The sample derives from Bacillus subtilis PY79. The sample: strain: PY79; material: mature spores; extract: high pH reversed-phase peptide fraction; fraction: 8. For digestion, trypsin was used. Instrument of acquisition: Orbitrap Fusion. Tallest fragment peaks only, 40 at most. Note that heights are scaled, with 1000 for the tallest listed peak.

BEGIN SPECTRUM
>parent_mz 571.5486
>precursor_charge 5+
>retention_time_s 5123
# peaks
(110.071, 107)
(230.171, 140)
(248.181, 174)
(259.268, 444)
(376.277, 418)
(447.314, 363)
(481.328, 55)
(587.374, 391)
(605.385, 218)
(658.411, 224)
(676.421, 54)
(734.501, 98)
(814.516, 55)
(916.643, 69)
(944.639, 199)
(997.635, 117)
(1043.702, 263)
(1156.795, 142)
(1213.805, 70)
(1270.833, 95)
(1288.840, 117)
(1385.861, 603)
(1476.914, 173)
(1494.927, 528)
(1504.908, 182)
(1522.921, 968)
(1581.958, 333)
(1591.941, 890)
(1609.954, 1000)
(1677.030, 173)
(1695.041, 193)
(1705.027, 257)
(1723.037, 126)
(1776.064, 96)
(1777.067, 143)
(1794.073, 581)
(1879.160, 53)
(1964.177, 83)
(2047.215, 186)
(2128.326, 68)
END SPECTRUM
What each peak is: y1 +K(tmt) 376.277; y2 +A 447.314; y4 +GT 605.385; y5 +A 676.421; b2 +(tmt)-K(tmt)F 734.501; b4 +PL 944.639; b5 +V 1043.702; b6 +L 1156.795; b7 +G 1213.805; b8 +G 1270.833; b9 +D 1385.861; b10 +H 1522.921; b11 +S 1609.954; b12 +I 1723.037; b13 +A 1794.073; b15 +IG 1964.177; y4-H2O 587.374; y5-H2O 658.411; b10-H2O 1504.908; b11-H2O 1591.941; b12-H2O 1705.027; b13-H2O 1776.064; b16-H2O 2047.215; a4 916.643; a10 1494.927; a11 1581.958; a12 1695.041; imm H 110.071; cleaved tag 230.171; b13-H2O 13C 1777.067
Best hit: (tmt)-K(tmt)FPLVLGGDHSIAIGTLAGTAK(tmt)
Assignment confidence: 0.99
Formula: C123[13C]12H224N29[15N]3O34; Precursor mass error: -1.1 ppm; Intensity explained: 86%; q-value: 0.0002; Source protein: Arginase (rocF, P39138); Protein positions: 88-109; Species: Bacillus subtilis; Precursor neutral mass: 2852.707 Da; Residues the ladder does not order: K1-F2, P3-L4, I14-G15, T16-L17, G19-T20